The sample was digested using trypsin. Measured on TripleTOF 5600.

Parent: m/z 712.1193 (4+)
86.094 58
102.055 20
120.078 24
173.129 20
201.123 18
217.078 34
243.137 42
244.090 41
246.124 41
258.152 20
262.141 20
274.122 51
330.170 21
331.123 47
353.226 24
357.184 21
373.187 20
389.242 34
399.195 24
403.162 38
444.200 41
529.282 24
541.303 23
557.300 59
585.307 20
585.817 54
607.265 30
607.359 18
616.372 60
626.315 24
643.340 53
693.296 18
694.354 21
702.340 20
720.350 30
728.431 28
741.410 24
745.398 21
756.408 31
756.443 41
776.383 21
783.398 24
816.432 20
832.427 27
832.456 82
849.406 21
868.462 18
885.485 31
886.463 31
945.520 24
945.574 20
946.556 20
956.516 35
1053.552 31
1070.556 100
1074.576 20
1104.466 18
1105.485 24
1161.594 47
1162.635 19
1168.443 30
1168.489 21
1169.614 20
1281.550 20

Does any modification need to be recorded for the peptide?
Yes, it carries carbamidomethylation on C13.

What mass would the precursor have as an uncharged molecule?
Evaluating 4 × (m/z − 1.00728) gives 2844.448 Da.

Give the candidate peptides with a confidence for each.
KLENTGIEANVLC[Carbamidomethyl]LESEISENILEK (confidence 0.99)

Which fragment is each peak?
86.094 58 imm(L/I)
102.055 20 imm(E)
120.078 24 none
173.129 20 none
201.123 18 none
217.078 34 none
243.137 42 b_4^2+
244.090 41 none
246.124 41 none
258.152 20 none
262.141 20 none
274.122 51 none
330.170 21 none
331.123 47 internal SEN
353.226 24 none
357.184 21 none
373.187 20 internal VLC[Carbamidomethyl]
389.242 34 y_3
399.195 24 none
403.162 38 internal C[Carbamidomethyl]LE
444.200 41 none
529.282 24 y_9-NH3^2+
541.303 23 none
557.300 59 none
585.307 20 b_11^2+
585.817 54 none
607.265 30 none
607.359 18 none
616.372 60 y_5
626.315 24 b_6-NH3
643.340 53 b_6
693.296 18 none
694.354 21 none
702.340 20 none
720.350 30 none
728.431 28 none
741.410 24 none
745.398 21 y_6
756.408 31 none
756.443 41 none
776.383 21 none
783.398 24 none
816.432 20 none
832.427 27 y_7
832.456 82 none
849.406 21 none
868.462 18 none
885.485 31 b_8
886.463 31 b_16^2+
945.520 24 y_8
945.574 20 none
946.556 20 none
956.516 35 b_9
1053.552 31 none
1070.556 100 b_10
1074.576 20 y_9
1104.466 18 none
1105.485 24 none
1161.594 47 y_10
1162.635 19 none
1168.443 30 none
1168.489 21 none
1169.614 20 b_11
1281.550 20 none

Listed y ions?
y3, y5, y6, y7, y8, y9 and y10.

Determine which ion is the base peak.
The ion observed at m/z 1070.556 is b_10. It represents the first 10 residues (KLENTGIEAN), charge 1+.

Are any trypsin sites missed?
1 in total, after K1.

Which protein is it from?
Protein SCAF11 (SCAF11, Q99590), residues 494 to 518.